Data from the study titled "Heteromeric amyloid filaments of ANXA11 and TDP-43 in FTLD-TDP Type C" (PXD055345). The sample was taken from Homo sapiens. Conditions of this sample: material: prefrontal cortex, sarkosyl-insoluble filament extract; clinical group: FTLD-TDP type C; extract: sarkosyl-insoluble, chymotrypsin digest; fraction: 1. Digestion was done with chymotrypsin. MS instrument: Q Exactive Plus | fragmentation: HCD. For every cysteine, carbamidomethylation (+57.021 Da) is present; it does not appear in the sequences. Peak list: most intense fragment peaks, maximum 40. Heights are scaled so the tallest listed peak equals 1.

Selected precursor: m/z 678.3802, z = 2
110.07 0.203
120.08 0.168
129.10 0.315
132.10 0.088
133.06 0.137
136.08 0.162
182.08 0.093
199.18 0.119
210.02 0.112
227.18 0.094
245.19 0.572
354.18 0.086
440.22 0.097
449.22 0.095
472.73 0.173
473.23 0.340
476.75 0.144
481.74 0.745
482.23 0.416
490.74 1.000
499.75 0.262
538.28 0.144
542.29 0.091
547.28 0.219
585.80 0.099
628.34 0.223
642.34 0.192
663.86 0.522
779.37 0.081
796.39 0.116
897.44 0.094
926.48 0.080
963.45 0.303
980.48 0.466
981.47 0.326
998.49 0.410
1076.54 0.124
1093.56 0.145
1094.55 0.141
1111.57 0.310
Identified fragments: 132.10 y1; 227.18 y2-H2O; 245.19 y2; 354.18 b4; 440.22 b10-H2O++; 449.22 b10++; 490.74 b11-H2O++; 499.75 b11++; 547.28 b12-H2O++; 779.37 b9-NH3; 796.39 b9; 897.44 b10; 980.48 b11-H2O; 981.47 b11-NH3; 998.49 b11; 1093.56 b12-H2O; 1094.55 b12-NH3; 1111.57 b12
Candidates, best first:
1. QGPAKGAADTTIIL (90%)
Modifications: none
Molecular formula: C59H102N16O20
Calculated mass: 1354.7456 Da
Precursor error: +0.2 ppm
Species: Homo sapiens
Precursor neutral mass: 1354.746 Da
Stretches of unproven order: Q1-A4, K5-D9